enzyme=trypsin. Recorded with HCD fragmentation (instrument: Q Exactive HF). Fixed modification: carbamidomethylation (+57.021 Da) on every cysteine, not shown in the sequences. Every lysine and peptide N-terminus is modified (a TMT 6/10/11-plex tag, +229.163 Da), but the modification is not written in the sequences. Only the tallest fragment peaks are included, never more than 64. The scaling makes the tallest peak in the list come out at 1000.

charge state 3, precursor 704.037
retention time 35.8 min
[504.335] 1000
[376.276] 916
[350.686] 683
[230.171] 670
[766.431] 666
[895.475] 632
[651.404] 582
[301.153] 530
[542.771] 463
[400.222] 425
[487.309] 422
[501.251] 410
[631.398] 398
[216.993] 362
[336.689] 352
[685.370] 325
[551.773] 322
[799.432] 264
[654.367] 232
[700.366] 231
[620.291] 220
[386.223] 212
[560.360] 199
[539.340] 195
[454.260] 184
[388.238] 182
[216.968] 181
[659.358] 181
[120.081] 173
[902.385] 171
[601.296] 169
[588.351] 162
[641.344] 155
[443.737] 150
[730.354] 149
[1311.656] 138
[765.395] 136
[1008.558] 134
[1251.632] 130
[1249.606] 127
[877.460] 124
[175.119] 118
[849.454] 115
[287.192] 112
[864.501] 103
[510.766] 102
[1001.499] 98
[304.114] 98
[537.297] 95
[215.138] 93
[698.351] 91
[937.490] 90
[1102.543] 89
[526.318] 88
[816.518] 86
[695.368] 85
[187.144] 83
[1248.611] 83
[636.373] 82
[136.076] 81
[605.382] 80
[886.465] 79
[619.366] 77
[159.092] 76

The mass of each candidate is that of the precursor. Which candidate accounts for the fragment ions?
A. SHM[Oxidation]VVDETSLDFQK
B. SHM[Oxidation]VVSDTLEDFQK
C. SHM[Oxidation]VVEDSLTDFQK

The answer is B, SHM[Oxidation]VVSDTLEDFQK.

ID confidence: very strong
Peak assignments:
120.081: imm(F)
187.144: internal TL-CO
215.138: internal TL
230.171: whole tag
301.153: b3++
304.114: internal SDT
350.686: b4++
376.276: y1+
400.222: b5++
443.737: b6++
454.260: b2+
487.309: y2-NH3+
501.251: b7++
504.335: y2+
537.297: b3-CH4SO+
542.771: b8-H2O++
551.773: b8++
601.296: b3+
651.404: y3+
700.366: b4+
730.354: b11++
766.431: y4+
799.432: b5+
877.460: y5-H2O+
886.465: b6+
895.475: y5+
937.490: b7-CH4SO+
1001.499: b7+
1008.558: y6+
1102.543: b8+
1311.656: y9+